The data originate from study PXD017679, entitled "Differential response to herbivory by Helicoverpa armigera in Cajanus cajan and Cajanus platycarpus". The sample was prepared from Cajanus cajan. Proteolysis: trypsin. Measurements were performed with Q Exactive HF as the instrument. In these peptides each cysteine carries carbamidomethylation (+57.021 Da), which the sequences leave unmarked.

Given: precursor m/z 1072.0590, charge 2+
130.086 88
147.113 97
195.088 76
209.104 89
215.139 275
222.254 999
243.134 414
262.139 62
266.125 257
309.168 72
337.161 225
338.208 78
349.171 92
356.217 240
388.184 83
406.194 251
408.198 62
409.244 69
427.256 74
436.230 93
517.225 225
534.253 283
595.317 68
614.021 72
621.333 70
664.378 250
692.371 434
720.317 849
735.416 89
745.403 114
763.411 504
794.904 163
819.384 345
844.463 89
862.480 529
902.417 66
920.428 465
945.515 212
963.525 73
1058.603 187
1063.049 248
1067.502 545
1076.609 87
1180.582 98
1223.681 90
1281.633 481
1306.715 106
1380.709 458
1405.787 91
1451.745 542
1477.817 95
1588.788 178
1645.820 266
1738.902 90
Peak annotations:
130.086  y1-NH3
147.113  y1
195.088  internal-GH
209.104  internal-HA
215.139  a2
243.134  b2
262.139  y2
266.125  internal-AGH
337.161  internal-AAGH
338.208  b3-H2O
349.171  y3
356.217  b3
388.184  y4-H2O
406.194  y4
409.244  b4-H2O
427.256  b4
517.225  y5-NH3
534.253  y5
664.378  a7
692.371  b7
720.317  y7
735.416  a8
745.403  b8-H2O
763.411  b8
794.904  y15 2+
819.384  y8
844.463  b9-H2O
862.480  b9
902.417  y9-H2O
920.428  y9
945.515  b10-H2O
963.525  b10
1058.603  b11-H2O
1063.049  precursor-H2O 2+
1067.502  y10
1076.609  b11
1180.582  y11
1223.681  b12
1281.633  y12
1306.715  b13-H2O
1380.709  y13
1405.787  b14-H2O
1451.745  y14
1588.788  y15
1645.820  y16
Proposed peptides:
* ELLAAGHAVTIFTVGEQGSDK: 99%
Elemental formula: C94H151N25O32
Calculated mass: 2142.0957 Da
Explained intensity: 87%
Bond coverage: 18 of 20
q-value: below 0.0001
Protein match: NAD-dependent epimerase/dehydratase domain-containing protein (KK1_006846, A0A151U4L8)
Observed mass: 2142.103 Da
Residues the ladder does not order: E1-L2, G15-E16